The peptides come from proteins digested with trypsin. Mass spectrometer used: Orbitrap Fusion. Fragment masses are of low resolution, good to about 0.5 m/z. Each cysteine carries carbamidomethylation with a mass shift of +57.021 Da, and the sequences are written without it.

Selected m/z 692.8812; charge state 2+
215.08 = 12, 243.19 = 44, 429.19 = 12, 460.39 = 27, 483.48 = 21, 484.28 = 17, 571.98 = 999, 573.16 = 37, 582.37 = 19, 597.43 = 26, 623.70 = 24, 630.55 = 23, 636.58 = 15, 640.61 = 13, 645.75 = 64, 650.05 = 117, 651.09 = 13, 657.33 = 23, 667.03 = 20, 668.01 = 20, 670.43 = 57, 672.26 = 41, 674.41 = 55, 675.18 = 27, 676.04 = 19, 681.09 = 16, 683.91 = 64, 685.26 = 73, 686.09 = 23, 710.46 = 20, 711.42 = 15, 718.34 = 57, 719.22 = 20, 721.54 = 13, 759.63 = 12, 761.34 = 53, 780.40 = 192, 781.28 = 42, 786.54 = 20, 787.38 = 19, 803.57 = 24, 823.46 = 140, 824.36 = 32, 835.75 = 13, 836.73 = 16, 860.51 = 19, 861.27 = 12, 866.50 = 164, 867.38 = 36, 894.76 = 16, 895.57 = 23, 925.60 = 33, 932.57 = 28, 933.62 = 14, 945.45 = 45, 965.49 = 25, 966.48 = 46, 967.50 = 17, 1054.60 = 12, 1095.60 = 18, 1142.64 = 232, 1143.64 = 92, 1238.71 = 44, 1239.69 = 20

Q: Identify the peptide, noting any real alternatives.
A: IEPLEETLEAIK (confidence 99%)

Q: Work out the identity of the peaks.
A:
460.39: y4
571.98: y10^2
657.33: y6-NH3
674.41: y6
683.91: p-H2O^2
803.57: y7
925.60: b8
932.57: y8
933.62: y8 iso1
1054.60: b9
1142.64: y10
1143.64: y10 iso1
1238.71: b11
1239.69: b11 iso1

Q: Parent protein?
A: Putative gluconeogenesis factor (B2M23_13405, A0AAC9QVW4), residues 185 to 196 (shared; other genes: 1).